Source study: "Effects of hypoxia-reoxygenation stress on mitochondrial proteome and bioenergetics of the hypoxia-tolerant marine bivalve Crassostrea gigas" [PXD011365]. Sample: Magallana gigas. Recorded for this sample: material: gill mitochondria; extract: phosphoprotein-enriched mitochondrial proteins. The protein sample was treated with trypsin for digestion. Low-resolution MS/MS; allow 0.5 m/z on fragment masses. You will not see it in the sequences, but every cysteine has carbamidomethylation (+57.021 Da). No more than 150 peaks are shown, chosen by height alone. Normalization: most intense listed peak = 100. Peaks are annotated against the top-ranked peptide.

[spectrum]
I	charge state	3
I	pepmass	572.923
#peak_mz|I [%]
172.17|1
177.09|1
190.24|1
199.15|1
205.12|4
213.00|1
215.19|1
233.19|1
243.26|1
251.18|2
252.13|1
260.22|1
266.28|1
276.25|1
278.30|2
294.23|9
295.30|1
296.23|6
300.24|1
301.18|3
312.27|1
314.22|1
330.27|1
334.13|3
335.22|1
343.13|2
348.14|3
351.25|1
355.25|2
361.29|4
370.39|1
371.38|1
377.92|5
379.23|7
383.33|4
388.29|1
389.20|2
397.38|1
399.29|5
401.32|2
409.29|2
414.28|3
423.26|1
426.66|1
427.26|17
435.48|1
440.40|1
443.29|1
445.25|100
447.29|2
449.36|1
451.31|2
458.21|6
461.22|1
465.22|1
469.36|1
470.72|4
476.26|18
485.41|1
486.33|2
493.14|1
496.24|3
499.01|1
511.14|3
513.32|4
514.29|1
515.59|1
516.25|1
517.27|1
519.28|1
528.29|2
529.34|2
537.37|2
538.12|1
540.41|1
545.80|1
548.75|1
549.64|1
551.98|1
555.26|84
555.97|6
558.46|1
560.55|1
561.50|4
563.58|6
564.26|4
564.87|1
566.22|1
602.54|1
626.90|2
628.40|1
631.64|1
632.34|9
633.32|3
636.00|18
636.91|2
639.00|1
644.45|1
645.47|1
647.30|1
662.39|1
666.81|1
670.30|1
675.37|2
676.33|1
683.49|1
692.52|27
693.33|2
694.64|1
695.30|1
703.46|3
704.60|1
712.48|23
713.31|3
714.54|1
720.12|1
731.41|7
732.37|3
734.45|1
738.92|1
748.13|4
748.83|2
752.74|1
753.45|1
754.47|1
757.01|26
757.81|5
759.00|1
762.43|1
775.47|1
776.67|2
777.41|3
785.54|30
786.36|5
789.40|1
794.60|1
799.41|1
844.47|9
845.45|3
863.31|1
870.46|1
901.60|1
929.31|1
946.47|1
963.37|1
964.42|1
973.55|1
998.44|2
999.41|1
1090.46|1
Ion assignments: 294.23 y2 +FK; 470.72 y8(2+); 528.29 y9(2+) +D; 636.00 y11(2+) +NT; 692.52 y12(2+) +L; 757.01 y13(2+) +E; 785.54 y14(2+) +G; 205.12 b2 +FG; 334.13 b3 +E; 777.41 b7; 712.48 b13(2+)
Call: FGELNTDADGKCDFK
Confidence: almost certain
Mods: only the fixed ones; Elemental formula: C73H109N19O27S; Monoisotopic mass: 1715.7461 Da; Explained intensity: 25%; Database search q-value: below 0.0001; Protein: Transmembrane 9 superfamily member (A0A8W8J331); Location: 198-212; Taxon: Magallana gigas; Precursor neutral mass: 1715.747 Da